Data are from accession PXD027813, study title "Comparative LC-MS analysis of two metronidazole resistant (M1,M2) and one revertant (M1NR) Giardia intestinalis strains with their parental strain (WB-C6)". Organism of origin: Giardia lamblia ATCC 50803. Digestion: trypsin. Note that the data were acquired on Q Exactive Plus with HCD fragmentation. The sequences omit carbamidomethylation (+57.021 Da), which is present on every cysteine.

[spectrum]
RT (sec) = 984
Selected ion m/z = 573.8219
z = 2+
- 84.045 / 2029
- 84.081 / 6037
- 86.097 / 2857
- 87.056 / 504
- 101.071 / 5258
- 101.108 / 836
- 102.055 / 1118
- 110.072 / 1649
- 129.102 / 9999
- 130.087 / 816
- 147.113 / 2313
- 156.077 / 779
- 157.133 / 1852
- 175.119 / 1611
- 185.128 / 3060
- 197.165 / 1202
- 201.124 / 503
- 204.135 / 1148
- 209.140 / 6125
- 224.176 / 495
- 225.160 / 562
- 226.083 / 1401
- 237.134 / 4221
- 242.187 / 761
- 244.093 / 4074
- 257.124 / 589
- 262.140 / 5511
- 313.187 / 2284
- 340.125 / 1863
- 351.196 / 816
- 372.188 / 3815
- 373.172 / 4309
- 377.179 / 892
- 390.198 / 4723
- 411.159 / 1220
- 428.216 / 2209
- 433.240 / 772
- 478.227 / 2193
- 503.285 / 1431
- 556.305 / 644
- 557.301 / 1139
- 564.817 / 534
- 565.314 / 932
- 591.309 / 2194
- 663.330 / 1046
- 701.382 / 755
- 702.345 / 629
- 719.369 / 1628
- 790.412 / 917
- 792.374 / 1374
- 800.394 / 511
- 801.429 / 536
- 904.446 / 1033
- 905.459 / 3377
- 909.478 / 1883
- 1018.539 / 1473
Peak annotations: y1 = 147.11, y2 = 204.14, y4 = 433.24, y6 = 663.33, y7 = 792.37, y8 = 905.46, y9 = 1018.54, b2 = 242.19, y1-H2O = 129.10, y1-NH3 = 130.09, b2-H2O = 224.18, b2-NH3 = 225.16, a1 = 101.11, prec-H2O^2 = 564.82, prec-NH3^2 = 565.31, imm E-H2O = 84.05, imm K-NH3 = 84.08, imm L/I = 86.10, imm Q = 101.07, imm E = 102.06
Best match: KLLETETQGK (high, 99%)
Formula: C49H87N13O18
Calculated monoisotopic mass: 1145.6292 Da
Cleavages seen: 7 of 9
Protein match: Vacuolar ATP synthase subunit G (GL50803_0014660, A0A644F2C9)
Residues: 10-19
Taxon: Giardia intestinalis
Observed mass: 1145.629 Da
Residues the ladder does not order: T5-E6, T7-Q8
Likely also present: ENNAQLTSDR (2+, m/z 574.27): y1 = 175.12, b2 = 244.09, y3 = 377.18, y4 = 478.23, y5 = 591.31, y6 = 719.37, y7 = 790.41, y8 = 904.45